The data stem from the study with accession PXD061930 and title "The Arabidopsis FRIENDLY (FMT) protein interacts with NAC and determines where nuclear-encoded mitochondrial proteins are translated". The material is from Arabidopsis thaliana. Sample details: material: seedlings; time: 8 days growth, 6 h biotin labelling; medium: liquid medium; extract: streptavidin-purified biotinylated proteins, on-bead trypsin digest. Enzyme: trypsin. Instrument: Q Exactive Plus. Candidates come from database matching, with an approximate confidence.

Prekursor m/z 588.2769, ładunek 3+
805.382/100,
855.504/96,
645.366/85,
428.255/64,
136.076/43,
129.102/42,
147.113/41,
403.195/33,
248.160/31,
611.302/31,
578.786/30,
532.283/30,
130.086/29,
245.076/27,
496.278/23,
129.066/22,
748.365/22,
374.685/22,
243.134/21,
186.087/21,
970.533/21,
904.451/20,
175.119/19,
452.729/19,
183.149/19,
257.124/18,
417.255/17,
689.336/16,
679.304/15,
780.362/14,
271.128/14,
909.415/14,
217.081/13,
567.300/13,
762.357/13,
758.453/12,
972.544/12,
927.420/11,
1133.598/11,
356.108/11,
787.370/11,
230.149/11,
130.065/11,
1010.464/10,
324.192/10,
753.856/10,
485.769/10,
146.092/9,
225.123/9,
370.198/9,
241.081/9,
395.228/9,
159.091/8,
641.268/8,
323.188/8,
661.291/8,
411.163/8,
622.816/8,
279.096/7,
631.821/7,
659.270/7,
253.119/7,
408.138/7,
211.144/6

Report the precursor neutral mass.
1761.809 Da. Working: subtract the proton mass 1.00728 from the m/z, then multiply by 3.

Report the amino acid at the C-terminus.
Arginine (R)

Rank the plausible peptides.
AGQEDEYDPILDNKR [0.99]

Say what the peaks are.
y7 (855.504), y5 (645.366), y7^2+ (428.255), imm(Y) (136.076), y4 (532.283), b2 (129.066), y8 (970.533), y1 (175.119), b3 (257.124), y3 (417.255), y11^2+ (689.336), y9^2+ (567.300), y6 (758.453), y9 (1133.598), y12^2+ (753.856), y8^2+ (485.769), y5^2+ (323.188), y10-H2O^2+ (622.816), y10^2+ (631.821), int(DEY) (408.138)

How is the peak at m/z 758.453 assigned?
At m/z 758.453 the ion is y6, which denotes the last 6 residues (ILDNKR), charge 1+.

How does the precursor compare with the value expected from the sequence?
The m/z calculates to 588.2796, so the error is -4.6 ppm.